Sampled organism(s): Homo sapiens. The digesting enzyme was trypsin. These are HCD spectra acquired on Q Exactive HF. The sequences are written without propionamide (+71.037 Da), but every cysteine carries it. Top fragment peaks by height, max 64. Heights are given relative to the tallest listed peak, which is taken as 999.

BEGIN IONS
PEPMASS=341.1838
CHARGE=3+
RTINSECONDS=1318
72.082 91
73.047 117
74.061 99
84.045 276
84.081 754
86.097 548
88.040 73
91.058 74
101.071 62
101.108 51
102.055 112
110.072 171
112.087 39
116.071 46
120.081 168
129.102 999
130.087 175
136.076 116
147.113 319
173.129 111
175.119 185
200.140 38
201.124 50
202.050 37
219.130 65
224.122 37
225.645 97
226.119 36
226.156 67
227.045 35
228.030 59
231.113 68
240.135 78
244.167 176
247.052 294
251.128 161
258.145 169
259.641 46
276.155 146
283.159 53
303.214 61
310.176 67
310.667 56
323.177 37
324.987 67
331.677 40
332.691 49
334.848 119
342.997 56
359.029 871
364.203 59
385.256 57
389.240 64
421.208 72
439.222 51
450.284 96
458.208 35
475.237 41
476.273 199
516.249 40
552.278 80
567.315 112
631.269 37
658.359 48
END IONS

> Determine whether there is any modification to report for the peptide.
Modified: yes (oxidation on M3).

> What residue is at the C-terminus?
K, that is, lysine.

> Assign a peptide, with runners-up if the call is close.
AKM(+15.99)QASIEK (confident)

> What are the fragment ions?
- 74.06: y1++
- 84.05: immonium E-H2O
- 84.08: immonium K-NH3
- 86.10: immonium L/I
- 101.07: immonium Q
- 101.11: immonium K
- 102.06: immonium E
- 129.10: y1-H2O
- 130.09: y1-NH3
- 147.11: y1
- 200.14: b2
- 258.15: y2-H2O
- 276.16: y2
- 389.24: y3
- 458.21: b4-NH3
- 475.24: b4
- 476.27: y4

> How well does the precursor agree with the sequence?
Calculation gives m/z 341.1831, hence an error of +2.1 ppm.